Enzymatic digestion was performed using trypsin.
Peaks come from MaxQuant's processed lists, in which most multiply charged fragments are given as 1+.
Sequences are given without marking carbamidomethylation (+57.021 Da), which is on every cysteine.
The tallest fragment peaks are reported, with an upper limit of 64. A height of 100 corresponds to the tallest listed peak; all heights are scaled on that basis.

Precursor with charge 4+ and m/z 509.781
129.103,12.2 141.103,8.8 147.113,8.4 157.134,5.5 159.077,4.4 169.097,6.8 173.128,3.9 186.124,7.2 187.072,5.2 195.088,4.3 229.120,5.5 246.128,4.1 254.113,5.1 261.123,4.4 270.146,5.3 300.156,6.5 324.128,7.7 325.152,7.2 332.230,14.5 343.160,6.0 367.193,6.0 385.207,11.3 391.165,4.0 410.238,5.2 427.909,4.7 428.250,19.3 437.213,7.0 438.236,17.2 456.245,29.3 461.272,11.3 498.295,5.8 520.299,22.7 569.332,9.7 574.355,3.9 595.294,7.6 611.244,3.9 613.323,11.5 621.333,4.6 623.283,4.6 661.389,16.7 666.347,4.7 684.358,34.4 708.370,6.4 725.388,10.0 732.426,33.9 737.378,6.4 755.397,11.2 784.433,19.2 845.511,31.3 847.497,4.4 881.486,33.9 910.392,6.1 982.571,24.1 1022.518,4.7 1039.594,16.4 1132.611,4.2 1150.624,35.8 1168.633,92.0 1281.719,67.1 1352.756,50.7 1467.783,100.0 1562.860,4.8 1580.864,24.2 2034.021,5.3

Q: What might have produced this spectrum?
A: APSSLLDALEGHLASLEGKK
Estimated confidence: secure
Lower-ranked matches: -

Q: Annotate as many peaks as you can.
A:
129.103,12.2[y1-H2O] 141.103,8.8[a2] 147.113,8.4[y1] 157.134,5.5[unknown] 159.077,4.4[internal AS] 169.097,6.8[b2] 173.128,3.9[unknown] 186.124,7.2[internal GK] 187.072,5.2[internal DA] 195.088,4.3[internal GH] 229.120,5.5[internal LD] 246.128,4.1[unknown] 254.113,5.1[unknown] 261.123,4.4[unknown] 270.146,5.3[unknown] 300.156,6.5[internal LDA] 324.128,7.7[unknown] 325.152,7.2[b4-H2O] 332.230,14.5[y3] 343.160,6.0[b4] 367.193,6.0[unknown] 385.207,11.3[internal PSSL] 391.165,4.0[unknown] 410.238,5.2[unknown] 427.909,4.7[y12 3+] 428.250,19.3[a5] 437.213,7.0[internal LEGH] 438.236,17.2[b5-H2O] 456.245,29.3[b5] 461.272,11.3[y4] 498.295,5.8[internal PSSLL] 520.299,22.7[y10 2+] 569.332,9.7[b6] 574.355,3.9[y5] 595.294,7.6[unknown] 611.244,3.9[unknown] 613.323,11.5[internal PSSLLD] 621.333,4.6[unknown] 623.283,4.6[unknown] 661.389,16.7[y6] 666.347,4.7[b7-H2O] 684.358,34.4[b7] 708.370,6.4[unknown] 725.388,10.0[y14-H2O 2+] 732.426,33.9[y7] 737.378,6.4[b8-H2O] 755.397,11.2[b8] 784.433,19.2[unknown] 845.511,31.3[y8] 847.497,4.4[unknown] 881.486,33.9[unknown] 910.392,6.1[unknown] 982.571,24.1[y9] 1022.518,4.7[unknown] 1039.594,16.4[y10] 1132.611,4.2[unknown] 1150.624,35.8[y11-H2O] 1168.633,92.0[y11] 1281.719,67.1[y12] 1352.756,50.7[y13] 1467.783,100.0[y14] 1562.860,4.8[y15-H2O] 1580.864,24.2[y15] 2034.021,5.3[unknown]

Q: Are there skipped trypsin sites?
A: 1 (after K19).

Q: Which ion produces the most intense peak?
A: mz=1467.783; ion=y14; description=the last 14 residues (DALEGHLASLEGKK), charge 1+